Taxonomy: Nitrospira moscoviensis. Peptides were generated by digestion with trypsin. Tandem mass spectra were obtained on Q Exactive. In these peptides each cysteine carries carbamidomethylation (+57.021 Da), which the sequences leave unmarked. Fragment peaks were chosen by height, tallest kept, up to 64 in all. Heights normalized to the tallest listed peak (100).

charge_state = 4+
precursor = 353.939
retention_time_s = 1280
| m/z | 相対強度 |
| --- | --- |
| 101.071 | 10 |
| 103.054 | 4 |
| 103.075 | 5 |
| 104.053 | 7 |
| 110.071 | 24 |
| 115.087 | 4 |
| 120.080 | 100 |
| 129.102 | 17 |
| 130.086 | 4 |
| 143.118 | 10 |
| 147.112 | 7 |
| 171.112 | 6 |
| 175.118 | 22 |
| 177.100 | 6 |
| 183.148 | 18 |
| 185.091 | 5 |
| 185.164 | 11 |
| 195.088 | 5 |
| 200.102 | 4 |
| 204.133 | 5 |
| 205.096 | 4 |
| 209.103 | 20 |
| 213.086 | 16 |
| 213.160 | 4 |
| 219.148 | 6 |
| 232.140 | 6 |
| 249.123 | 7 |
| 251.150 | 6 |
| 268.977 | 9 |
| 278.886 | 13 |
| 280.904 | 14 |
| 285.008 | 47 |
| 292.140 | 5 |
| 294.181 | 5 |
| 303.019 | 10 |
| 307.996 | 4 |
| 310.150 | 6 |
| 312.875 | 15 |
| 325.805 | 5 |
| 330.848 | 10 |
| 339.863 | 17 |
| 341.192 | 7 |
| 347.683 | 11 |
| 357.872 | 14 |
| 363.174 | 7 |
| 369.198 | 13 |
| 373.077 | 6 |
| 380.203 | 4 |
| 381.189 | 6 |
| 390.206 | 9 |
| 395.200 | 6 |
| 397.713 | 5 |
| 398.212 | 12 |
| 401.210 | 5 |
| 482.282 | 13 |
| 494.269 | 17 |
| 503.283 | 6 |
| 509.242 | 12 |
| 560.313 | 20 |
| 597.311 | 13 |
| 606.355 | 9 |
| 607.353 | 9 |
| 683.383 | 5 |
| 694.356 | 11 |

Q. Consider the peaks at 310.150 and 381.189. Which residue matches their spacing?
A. Between the peaks lies a gap of 71.039, matching alanine (A), for which the residue mass is 71.037.

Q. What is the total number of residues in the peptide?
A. Number of residues: 13.

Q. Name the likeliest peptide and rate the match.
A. AHTAQPLPDLHGR
Certainty: 0.99

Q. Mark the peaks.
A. {"y1": 175.118, "y2": 232.140, "y3": 369.198, "y4": 482.282, "y5": 597.311, "y6": 694.356, "y6^2": 347.683, "b2": 209.103, "b3": 310.150, "b4": 381.189, "b5": 509.242, "b3-18": 292.140, "b4-18": 363.174, "Imm-Q": 101.071, "Imm-H": 110.071}